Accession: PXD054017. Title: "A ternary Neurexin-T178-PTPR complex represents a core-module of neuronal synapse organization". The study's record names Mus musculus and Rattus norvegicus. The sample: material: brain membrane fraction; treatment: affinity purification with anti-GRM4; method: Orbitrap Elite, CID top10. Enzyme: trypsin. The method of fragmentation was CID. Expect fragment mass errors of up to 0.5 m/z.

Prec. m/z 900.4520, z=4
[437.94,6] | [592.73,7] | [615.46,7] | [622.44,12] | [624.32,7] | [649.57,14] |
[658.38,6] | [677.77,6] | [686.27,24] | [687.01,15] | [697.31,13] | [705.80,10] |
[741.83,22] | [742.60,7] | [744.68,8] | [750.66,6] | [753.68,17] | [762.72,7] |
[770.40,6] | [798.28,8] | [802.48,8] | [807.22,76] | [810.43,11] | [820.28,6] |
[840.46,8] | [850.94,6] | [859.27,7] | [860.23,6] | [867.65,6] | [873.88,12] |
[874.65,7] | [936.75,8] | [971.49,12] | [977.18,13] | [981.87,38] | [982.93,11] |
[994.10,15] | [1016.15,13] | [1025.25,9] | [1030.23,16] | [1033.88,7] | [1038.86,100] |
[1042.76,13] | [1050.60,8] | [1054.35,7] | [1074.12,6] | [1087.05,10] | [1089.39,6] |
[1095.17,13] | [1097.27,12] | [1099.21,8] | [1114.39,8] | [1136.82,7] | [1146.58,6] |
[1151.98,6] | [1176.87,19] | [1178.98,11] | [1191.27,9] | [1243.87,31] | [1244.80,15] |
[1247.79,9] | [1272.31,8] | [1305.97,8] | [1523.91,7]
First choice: SSQSFVHSDGNTYLNWYLQKPGQSPQLLIYK
Match confidence: 99%
Close rivals: -
Modifications: none | Monoisotopic mass: 3597.7892 Da | Precursor error: -2.9 ppm | Explained intensity: 49% | Bonds covered: 10 of 30 | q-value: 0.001 | From protein: Ig-like domain-containing protein (A0ABK0LDV7) | Protein's organism: Rattus norvegicus | Measured neutral mass: 3597.779 Da
Peak identities: [(437.94, "y7++"), (622.44, "y11++"), (624.32, "b12++"), (649.57, "y5+"), (705.80, "b13++"), (750.66, "y13++"), (807.22, "y14++"), (810.43, "b15-H2O++"), (981.87, "y16++"), (994.10, "b17++"), (1038.86, "y17++"), (1050.60, "b18++"), (1095.17, "y18++"), (1097.27, "b29+++"), (1176.87, "y19++"), (1178.98, "b20++"), (1243.87, "y11+"), (1244.80, "y11+ isotope")]